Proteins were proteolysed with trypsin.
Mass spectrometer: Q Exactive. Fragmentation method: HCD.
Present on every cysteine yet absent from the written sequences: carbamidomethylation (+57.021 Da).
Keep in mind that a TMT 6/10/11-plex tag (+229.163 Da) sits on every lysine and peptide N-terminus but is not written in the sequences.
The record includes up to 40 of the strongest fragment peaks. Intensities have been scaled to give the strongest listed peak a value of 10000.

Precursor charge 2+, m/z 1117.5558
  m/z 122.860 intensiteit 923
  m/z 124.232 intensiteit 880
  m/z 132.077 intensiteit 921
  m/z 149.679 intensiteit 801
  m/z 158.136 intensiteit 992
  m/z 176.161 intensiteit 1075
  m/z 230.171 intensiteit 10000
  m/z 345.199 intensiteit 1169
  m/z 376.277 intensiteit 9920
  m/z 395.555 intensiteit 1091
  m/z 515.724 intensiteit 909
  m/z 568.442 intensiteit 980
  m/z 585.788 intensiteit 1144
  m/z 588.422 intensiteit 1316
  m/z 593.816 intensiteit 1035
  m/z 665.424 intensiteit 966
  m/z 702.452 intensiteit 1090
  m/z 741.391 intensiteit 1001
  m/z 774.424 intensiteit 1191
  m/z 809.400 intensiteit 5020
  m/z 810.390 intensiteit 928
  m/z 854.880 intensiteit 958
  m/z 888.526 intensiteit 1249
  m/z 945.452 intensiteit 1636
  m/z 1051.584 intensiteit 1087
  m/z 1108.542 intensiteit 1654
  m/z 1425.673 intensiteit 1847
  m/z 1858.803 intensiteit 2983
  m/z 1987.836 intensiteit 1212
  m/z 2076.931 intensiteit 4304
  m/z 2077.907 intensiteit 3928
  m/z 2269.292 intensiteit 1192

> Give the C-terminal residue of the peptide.
K (lysine).

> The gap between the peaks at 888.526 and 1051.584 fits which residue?
The residue matching the gap of 163.058 is tyrosine (Y), residue mass 163.063.

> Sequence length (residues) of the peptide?
The peptide is 13 residues long.

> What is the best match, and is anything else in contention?
DKGEYVCDCGTDK
Reliability: near certain

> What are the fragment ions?
230.171,whole tag
345.199,b1
376.277,y1
702.452,b2
809.400,y5
888.526,b4
945.452,y12^2+
1051.584,b5
1108.542,parent-H2O^2+
1858.803,b12

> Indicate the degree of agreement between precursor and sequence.
The theoretical value, m/z 1117.5555, yields a relative error of +0.3 ppm.

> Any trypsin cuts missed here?
1 in total, after K2.

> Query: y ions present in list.
y1, y5 and y12.